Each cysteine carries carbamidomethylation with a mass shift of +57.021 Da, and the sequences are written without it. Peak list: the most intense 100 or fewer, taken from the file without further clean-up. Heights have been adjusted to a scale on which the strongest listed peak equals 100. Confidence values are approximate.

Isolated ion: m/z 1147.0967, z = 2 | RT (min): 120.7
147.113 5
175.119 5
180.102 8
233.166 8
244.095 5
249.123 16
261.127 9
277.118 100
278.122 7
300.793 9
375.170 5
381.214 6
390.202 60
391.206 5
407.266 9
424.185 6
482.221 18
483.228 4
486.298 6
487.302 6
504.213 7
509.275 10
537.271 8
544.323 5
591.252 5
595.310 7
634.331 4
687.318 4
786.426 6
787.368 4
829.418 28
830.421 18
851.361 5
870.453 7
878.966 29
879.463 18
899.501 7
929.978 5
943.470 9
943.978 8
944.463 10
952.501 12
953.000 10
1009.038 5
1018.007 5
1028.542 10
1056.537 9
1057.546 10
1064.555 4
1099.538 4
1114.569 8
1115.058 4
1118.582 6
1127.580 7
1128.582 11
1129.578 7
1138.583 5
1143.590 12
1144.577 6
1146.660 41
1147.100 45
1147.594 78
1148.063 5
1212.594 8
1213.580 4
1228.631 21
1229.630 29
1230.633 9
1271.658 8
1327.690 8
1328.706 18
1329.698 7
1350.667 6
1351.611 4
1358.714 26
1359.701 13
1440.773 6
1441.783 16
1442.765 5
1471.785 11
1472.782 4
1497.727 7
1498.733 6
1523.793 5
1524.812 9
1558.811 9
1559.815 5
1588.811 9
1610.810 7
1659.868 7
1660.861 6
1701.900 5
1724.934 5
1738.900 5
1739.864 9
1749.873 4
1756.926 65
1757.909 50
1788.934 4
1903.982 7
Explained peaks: 147.113 (y1 +K), 407.266 (y3 +FI), 544.323 (y4 +H), 786.426 (y6 +QN), 899.501 (y7 +L), 1028.542 (y8 +E), 1143.590 (y9 +D), 1271.658 (y10 +K), 1358.714 (y11 +S), 1471.785 (y12 +I), 1558.811 (y13 +S), 1659.868 (y14 +T), 1756.926 (y15 +P), 878.966 (y15²⁺), 1903.982 (y16 +F), 952.501 (y16²⁺), 1009.038 (y17²⁺ +I), 277.118 (b2 +FE), 390.202 (b3 +I), 537.271 (b4 +F), 634.331 (b5 +P), 1749.873 (b15), 1738.900 (y15-H2O), 870.453 (y15-NH3²⁺), 1064.555 (y18-H2O²⁺), 249.123 (a2), 509.275 (a4), 1138.583 (precursor-NH3²⁺), 1147.100 (precursor²⁺), 278.122 (b2 13C), 391.206 (b3 13C), 879.463 (y15²⁺ 13C), 953.000 (y16²⁺ 13C), 1147.594 (precursor²⁺ 13C), 1472.782 (y12 13C), 1559.815 (y13 13C), 1660.861 (y14 13C)
Assignment: FEIFPTSISKDELQNHFIK (99%)
Formula: C107H161N25O31 | Intensity explained: 51% | Cleavages seen: 15 of 18 | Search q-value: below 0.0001 | Source protein: UDP-glucuronosyltransferase (LOC134478834, A0ABK0L4Q8) | Residues: 77-95 | Neutral mass: 2292.179 Da

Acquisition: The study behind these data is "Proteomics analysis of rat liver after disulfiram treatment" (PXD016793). The material is from Rattus norvegicus. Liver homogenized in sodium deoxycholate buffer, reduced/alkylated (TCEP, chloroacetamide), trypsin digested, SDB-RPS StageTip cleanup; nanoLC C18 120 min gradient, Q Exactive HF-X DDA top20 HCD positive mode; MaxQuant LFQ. Sample details: strain: Sprague-Dawley; material: liver; treatment: disulfiram; dose: 100 mg/kg body weight; medium: standard diet; time: 12 weeks. Enzyme: trypsin. The peptide ions were fragmented by HCD.